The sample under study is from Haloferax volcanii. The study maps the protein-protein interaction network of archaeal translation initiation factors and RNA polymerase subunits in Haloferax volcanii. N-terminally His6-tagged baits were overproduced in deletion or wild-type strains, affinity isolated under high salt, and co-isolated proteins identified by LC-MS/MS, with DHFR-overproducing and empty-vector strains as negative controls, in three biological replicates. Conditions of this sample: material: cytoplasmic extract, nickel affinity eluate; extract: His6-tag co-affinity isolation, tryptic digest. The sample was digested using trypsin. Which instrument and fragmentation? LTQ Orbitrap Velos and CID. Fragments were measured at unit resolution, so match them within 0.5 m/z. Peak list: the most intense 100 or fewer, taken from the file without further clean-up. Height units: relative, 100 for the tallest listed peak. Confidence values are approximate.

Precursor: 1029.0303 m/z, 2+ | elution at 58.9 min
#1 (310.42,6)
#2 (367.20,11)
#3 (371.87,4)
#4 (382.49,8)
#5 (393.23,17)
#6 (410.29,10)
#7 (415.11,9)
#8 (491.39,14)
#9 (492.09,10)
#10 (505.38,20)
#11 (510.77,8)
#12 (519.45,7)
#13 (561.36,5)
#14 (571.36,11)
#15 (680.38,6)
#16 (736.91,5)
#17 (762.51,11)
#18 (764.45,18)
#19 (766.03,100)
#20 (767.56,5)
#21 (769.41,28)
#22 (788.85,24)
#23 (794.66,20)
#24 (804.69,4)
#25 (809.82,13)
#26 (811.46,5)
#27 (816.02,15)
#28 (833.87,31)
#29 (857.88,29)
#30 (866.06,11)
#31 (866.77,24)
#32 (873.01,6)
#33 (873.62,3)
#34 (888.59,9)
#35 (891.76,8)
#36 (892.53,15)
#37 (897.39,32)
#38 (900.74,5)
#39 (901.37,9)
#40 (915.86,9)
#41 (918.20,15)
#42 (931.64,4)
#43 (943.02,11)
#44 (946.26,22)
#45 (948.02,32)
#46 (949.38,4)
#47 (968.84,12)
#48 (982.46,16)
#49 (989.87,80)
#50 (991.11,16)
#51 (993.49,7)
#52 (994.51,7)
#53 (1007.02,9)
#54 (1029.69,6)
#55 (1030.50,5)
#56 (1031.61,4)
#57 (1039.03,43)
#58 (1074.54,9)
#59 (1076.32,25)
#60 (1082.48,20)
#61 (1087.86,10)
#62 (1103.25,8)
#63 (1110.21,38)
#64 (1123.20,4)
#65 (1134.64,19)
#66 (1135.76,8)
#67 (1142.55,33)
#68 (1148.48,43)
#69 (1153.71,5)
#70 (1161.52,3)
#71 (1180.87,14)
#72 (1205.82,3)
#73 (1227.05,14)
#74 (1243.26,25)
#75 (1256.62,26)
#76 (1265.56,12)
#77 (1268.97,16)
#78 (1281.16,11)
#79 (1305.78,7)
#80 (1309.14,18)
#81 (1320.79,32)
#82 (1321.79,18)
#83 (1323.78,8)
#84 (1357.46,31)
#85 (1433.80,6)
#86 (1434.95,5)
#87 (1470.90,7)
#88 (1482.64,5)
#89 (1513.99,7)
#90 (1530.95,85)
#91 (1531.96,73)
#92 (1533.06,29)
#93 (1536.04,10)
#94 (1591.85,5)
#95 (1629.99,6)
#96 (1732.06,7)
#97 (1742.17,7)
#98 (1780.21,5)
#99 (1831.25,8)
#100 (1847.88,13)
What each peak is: 505.38 -> y5; 762.51 -> y7 +KE; 891.76 -> y8 +E; 1134.64 -> y11 +GGE; 1320.79 -> y13 +GE; 1433.80 -> y14 +L; 1530.95 -> y15 +P; 766.03 -> y15(2+); 1629.99 -> y16 +V; 866.06 -> y17(2+) +T; 915.86 -> y18(2+) +V; 794.66 -> b8; 873.62 -> y8-H2O; 1513.99 -> y15-NH3; 310.42 -> b3-NH3; 410.29 -> b4-H2O; 1536.04 -> b15-NH3; 1135.76 -> y11+i; 1321.79 -> y13+i; 1434.95 -> y14+i; 1531.96 -> y15+i
Call: QVVTVPLGEGGEEKESGVSR (99%)
Mods: none | Elemental formula: C86H145N25O33 | Theoretical neutral mass: 2056.0437 Da | Intensity explained: 29% | Protein: ArNOG04375 family protein (HVO_0421, D4GRW2) | Position in protein: 441-460 | Taxon: Haloferax volcanii